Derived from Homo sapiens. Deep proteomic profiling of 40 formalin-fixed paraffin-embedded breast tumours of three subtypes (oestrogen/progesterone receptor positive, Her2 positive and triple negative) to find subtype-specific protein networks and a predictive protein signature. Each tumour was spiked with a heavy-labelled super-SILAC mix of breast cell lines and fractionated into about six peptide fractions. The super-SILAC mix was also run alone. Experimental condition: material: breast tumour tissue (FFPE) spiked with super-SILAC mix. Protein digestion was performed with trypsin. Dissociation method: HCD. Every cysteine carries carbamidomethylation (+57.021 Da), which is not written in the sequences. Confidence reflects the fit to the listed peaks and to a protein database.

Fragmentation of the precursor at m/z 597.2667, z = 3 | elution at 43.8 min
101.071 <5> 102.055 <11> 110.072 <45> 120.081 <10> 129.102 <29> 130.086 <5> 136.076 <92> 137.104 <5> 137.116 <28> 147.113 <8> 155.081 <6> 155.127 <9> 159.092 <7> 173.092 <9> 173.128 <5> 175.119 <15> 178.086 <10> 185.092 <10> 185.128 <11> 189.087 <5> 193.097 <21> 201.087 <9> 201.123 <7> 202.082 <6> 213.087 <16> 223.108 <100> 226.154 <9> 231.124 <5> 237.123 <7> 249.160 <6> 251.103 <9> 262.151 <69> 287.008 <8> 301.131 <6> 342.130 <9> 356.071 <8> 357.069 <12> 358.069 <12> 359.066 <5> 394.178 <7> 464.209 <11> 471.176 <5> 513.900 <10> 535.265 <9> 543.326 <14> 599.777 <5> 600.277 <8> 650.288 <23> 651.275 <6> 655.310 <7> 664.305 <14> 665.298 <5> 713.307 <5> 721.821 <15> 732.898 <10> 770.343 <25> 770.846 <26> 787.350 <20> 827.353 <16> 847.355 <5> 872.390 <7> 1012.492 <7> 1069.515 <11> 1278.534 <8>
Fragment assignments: 175.119 y_1 +R, 262.151 y_2 +S, 464.209 y_4 +SD, 650.288 y_5 +W, 787.350 y_6 +H, 394.178 y_6++, 1012.492 y_8 +PK, 1069.515 y_9 +G, 535.265 y_9++, 599.777 y_10++ +E, 664.305 y_11++ +E, 721.821 y_12++ +D, 770.343 y_13++ +P, 513.900 y_13+++, 251.103 b_2 +SY, 713.307 y_12-NH3++, 223.108 a_2, 155.081 internal GP, 185.092 internal PD-CO, 213.087 internal PD, 226.154 internal PK, 342.130 internal PDE, 102.055 imm E, 110.072 imm H, 136.076 imm Y, 159.092 imm W, 770.846 y_13++ 13C
Top hit: SYPDEEGPKHWSDSR, probability 99%
Theoretical neutral mass: 1788.7703 Da
Bonds covered: 11 of 14
Protein match: Procollagen galactosyltransferase 1 (COLGALT1, Q8NBJ5)
Position in protein: 125-139
Protein's organism: Homo sapiens
Observed mass: 1788.778 Da
Order taken from the database: S1-Y2, P8-K9, S12-D13